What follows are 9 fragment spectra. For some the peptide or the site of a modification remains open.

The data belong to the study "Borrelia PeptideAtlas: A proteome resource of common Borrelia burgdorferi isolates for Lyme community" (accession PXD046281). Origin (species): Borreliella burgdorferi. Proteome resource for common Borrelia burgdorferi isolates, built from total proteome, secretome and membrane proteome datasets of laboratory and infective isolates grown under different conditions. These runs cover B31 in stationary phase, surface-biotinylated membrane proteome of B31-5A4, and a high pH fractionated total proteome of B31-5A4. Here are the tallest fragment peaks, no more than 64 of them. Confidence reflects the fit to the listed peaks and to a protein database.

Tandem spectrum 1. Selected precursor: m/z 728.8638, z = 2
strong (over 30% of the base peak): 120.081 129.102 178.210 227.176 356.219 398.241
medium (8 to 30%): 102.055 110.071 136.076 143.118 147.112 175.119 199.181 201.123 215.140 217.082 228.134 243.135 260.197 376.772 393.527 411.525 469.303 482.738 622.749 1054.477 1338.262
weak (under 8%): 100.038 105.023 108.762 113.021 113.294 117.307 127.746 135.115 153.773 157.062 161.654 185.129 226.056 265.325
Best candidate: (+42.01)-SLILQN(+0.98)LY(+79.97)ELK (confidence 50%); (+42.01)-SLILQ(+0.98)NLY(+79.97)ELK (confidence 25%); (+42.01)-SLILQNLY(+79.97)ELK picked at isotope +1 (confidence 20%)
Observed mass: 1455.713 Da
Explained peaks (top candidate): a1 at 102.055 | y1-H2O at 129.102 | imm Y at 136.076 | y1 at 147.112 | a2 at 215.140 | b2 at 243.135 | y2 at 260.197 | b3 at 356.219 | b4 at 469.303

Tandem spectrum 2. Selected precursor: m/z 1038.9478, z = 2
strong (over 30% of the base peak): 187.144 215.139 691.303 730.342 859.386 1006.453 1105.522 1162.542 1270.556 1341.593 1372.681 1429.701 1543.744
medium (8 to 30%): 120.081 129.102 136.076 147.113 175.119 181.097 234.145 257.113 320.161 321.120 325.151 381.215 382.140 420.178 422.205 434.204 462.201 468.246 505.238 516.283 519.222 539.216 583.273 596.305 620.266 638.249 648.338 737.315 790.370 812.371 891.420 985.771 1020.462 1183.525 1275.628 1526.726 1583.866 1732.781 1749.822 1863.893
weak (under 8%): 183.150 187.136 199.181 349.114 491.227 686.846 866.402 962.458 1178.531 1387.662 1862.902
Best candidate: unassigned
Observed mass: 2075.881 Da

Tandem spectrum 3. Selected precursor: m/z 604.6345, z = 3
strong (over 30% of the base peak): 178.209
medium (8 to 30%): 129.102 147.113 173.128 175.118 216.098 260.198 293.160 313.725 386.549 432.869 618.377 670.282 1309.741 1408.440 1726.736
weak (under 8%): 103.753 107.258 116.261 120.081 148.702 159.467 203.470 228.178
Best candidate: none found
Observed mass: 1810.882 Da

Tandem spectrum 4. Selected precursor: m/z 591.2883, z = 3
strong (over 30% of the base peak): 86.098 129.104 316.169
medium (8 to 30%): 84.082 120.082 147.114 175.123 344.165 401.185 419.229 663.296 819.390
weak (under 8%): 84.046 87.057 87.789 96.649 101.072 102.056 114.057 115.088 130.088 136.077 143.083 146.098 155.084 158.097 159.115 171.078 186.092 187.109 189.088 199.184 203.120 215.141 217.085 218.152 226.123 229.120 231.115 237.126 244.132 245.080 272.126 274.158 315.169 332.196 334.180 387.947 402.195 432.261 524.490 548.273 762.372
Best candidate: none found
Observed mass: 1770.843 Da

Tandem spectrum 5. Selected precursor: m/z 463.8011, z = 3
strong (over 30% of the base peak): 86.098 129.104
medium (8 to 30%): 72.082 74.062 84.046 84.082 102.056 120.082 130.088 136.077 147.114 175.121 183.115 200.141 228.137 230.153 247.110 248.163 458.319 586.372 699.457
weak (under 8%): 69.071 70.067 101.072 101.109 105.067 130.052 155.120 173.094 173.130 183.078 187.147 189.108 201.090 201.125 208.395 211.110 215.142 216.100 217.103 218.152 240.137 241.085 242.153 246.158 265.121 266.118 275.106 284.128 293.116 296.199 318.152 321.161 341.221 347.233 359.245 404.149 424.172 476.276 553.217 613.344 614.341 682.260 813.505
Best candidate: no peptide assigned
Observed mass: 1388.381 Da

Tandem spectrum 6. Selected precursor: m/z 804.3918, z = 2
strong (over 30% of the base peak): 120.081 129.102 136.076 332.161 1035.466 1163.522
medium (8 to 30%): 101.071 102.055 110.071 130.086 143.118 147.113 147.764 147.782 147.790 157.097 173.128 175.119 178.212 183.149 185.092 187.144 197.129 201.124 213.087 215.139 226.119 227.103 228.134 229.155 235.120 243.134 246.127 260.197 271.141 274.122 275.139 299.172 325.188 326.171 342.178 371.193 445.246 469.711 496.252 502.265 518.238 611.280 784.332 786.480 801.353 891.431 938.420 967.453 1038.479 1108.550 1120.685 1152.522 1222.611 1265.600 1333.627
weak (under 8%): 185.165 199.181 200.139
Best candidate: no peptide assigned
Observed mass: 1606.769 Da

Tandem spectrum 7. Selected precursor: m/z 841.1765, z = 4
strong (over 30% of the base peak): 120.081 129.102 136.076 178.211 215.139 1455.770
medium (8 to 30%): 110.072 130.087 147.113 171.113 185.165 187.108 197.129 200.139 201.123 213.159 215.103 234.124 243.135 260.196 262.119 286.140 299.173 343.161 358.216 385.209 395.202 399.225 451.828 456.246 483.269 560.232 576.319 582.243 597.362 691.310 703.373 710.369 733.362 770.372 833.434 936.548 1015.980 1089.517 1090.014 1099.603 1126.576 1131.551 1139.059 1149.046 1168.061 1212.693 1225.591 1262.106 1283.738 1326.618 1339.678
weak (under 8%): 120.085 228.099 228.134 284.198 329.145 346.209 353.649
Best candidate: none found
Observed mass: 3360.677 Da

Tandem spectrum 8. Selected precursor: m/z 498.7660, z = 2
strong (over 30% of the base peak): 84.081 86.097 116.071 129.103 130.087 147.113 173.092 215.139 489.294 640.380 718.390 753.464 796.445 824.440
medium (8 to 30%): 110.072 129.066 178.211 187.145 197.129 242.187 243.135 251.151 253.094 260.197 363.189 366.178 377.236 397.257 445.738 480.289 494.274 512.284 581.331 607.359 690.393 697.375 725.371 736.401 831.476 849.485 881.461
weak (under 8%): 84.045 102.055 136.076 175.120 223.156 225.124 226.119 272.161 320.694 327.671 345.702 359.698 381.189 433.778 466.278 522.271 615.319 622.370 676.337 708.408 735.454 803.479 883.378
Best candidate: no reliable match
Observed mass: 995.517 Da

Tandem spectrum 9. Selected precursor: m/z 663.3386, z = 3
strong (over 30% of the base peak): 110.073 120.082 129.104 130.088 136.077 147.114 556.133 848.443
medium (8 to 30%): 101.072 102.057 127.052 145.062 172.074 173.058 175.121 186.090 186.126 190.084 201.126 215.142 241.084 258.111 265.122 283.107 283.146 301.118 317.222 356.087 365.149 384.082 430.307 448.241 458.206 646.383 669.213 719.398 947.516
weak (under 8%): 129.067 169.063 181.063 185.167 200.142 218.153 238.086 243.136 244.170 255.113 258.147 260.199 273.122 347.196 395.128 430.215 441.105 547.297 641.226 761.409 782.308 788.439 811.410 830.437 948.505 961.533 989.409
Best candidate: none found
Observed mass: 1986.994 Da